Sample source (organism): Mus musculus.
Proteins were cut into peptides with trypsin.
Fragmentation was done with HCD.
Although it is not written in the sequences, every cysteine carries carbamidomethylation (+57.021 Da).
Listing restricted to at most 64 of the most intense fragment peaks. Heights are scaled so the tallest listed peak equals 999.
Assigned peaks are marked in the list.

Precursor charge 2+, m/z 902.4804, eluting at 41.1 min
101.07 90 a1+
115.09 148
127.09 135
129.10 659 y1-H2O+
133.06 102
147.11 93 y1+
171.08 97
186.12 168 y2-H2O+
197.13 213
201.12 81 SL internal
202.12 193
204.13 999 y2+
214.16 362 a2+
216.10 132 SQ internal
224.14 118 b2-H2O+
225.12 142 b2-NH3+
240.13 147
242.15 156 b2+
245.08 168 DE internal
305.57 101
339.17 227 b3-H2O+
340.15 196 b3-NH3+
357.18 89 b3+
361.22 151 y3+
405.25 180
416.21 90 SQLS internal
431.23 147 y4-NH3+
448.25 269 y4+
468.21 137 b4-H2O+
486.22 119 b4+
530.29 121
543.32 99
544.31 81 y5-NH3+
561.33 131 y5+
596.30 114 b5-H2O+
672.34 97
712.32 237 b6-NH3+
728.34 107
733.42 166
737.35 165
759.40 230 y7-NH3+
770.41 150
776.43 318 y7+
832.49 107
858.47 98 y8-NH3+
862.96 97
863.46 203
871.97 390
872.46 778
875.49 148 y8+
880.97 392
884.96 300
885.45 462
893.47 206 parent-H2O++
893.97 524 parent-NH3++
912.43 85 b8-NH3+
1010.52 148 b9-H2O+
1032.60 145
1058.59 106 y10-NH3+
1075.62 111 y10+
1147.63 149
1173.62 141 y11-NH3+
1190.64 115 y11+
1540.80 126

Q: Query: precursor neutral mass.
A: 1802.946 Da, i.e. (m/z − 1.00728) × 2.

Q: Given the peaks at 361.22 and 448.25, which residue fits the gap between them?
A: Gap of 87.03 observed, consistent with residue mass 87.03 for serine (S).

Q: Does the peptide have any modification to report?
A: Yes, specifically citrullination on R14.

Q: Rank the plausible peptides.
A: QLDEKDSLVSQLSR[+0.9840]GK
Probability correct: 90%